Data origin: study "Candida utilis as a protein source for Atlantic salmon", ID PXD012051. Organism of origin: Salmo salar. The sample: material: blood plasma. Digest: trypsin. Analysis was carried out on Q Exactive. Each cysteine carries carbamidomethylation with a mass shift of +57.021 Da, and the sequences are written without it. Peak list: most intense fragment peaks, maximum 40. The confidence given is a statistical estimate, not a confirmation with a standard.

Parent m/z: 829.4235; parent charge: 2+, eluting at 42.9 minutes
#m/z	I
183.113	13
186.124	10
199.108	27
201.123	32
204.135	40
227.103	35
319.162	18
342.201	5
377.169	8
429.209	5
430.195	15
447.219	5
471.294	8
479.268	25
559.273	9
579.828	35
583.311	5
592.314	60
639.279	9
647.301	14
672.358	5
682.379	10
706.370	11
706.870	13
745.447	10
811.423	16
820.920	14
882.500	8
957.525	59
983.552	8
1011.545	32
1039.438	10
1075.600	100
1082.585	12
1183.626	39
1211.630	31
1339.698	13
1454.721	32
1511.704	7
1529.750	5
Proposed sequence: LLIGREEAEAEQDGK (high, 99%)
Chemical formula: C69H116N20O27
Monoisotopic mass: 1656.8319 Da
Error: +0.3 ppm
Intensity explained: 36%
Backbone bonds with an ion: 6 of 14
Species: Salmo salar
Measured neutral mass: 1656.832 Da
Order not shown by the fragments: L1-A8, G14-K15
Identified fragments: 186.124: y2-H2O | 204.135: y2 | 319.162: y3 | 429.209: y4-H2O | 430.195: y4-NH3 | 447.219: y4 | 647.301: y6 | 820.920: precursor-NH3++ | 882.500: b8 | 983.552: a9 | 1011.545: b9 | 1082.585: b10 | 1183.626: a11 | 1211.630: b11 | 1339.698: b12 | 1454.721: b13